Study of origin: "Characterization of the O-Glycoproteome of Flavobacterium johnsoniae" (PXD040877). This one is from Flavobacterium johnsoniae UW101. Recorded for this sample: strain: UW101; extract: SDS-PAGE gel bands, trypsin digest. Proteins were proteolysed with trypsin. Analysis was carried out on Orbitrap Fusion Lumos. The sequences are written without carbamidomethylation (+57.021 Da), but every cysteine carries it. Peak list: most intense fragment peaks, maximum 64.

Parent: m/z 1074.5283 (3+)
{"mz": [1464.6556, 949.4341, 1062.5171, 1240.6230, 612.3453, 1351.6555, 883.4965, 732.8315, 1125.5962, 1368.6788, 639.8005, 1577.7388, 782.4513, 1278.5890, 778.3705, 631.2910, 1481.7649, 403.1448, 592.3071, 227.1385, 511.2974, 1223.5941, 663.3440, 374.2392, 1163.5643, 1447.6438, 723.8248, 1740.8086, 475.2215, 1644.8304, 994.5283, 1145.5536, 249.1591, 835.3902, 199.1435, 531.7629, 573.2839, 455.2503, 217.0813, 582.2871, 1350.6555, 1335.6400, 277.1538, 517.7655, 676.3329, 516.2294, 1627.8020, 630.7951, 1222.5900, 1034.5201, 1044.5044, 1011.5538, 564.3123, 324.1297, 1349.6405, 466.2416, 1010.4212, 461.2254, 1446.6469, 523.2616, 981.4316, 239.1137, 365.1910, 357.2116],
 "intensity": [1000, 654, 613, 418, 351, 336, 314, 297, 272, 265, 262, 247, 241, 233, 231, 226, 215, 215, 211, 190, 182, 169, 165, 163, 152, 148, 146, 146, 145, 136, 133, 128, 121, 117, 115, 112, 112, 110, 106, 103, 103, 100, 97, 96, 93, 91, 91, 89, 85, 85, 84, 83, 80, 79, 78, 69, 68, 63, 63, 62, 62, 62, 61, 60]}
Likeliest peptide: (+26.02)-ISIDHADGNLTDADIYLQDNQTGITHNLK (confidence 70%)
Precursor neutral mass: 3220.563 Da
Interpreted peaks: a2 = 199.1435 | int(TD) = 217.0813 | b2 = 227.1385 | int(TH) = 239.1137 | int(IY-CO) = 249.1591 | int(IY) = 277.1538 | int(DHA) = 324.1297 | y3-NH3 = 357.2116 | int(HNL) = 365.1910 | y3 = 374.2392 | int(TDAD) = 403.1448 | b4 = 455.2503 | int(ITHN) = 466.2416 | b9++ = 475.2215 | y4 = 511.2974 | b10++ = 531.7629 | a5 = 564.3123 | b11-H2O++ = 573.2839 | b11++ = 582.2871 | b5 = 592.3071 | y5 = 612.3453 | b12-H2O++ = 630.7951 | b12-NH3++ = 631.2910 | b12++ = 639.8005 | b6 = 663.3440 | y12-NH3++ = 676.3329 | b14-H2O++ = 723.8248 | b14++ = 732.8315 | b7 = 778.3705 | y7 = 782.4513 | b8 = 835.3902 | y8 = 883.4965 | b9 = 949.4341 | y9-NH3 = 994.5283 | y9 = 1011.5538 | a10 = 1034.5201 | b10-H2O = 1044.5044 | b10 = 1062.5171 | y10 = 1125.5962 | b11-H2O = 1145.5536 | b11 = 1163.5643 | y11-NH3 = 1223.5941 | y11 = 1240.6230 | b12 = 1278.5890 | b13 = 1349.6405 | b13 isotope = 1350.6555 | y12-NH3 = 1351.6555 | y12 = 1368.6788 | b14-H2O = 1446.6469 | b14 = 1464.6556 | y13 = 1481.7649 | b15 = 1577.7388 | y14-NH3 = 1627.8020 | y14 = 1644.8304 | b16 = 1740.8086